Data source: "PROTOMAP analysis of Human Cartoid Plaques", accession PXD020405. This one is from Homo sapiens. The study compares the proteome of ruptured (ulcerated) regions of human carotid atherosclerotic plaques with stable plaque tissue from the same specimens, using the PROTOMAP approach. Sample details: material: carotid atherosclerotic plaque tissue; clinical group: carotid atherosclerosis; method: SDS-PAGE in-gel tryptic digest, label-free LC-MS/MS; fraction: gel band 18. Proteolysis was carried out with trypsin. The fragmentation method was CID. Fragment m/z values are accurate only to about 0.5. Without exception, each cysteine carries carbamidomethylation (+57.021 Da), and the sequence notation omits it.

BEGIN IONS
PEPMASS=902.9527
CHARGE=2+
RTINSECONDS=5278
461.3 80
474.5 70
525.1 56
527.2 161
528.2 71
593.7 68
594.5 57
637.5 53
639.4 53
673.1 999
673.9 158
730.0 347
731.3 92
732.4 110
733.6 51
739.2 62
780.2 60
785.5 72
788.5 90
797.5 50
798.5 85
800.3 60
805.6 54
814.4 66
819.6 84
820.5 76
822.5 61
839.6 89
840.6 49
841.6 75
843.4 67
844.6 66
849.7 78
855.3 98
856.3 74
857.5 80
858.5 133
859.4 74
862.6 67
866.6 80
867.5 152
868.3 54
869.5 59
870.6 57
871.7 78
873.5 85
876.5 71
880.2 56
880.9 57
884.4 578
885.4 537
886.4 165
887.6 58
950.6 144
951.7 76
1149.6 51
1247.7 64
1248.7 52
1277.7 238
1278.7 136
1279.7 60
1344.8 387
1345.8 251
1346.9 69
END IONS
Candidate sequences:
1. SCVNPPTVQNAYIVSR	firm
Modifications: only the fixed ones
Molecular formula: C77H125N23O25S
Calculated mass: 1803.8938 Da
Intensity explained: 34%
Bonds covered: 6 of 15
From protein: Complement factor H (CFH, P08603)
Location: 1047-1062
Neutral mass: 1803.891 Da
Specificity: one end was not made by the enzyme
Residues whose order the peaks leave open: S1-V3, P6-V8, N10-Y12, I13-R16
Labelled peaks: 474.5: y4, 822.5: y7, 950.6: y8, 1247.7: y11, 1344.8: y12, 673.1: y12²⁺, 730.0: y13²⁺, 461.3: b4, 855.3: b8, 951.7: y8 13C, 1248.7: y11 13C, 1345.8: y12 13C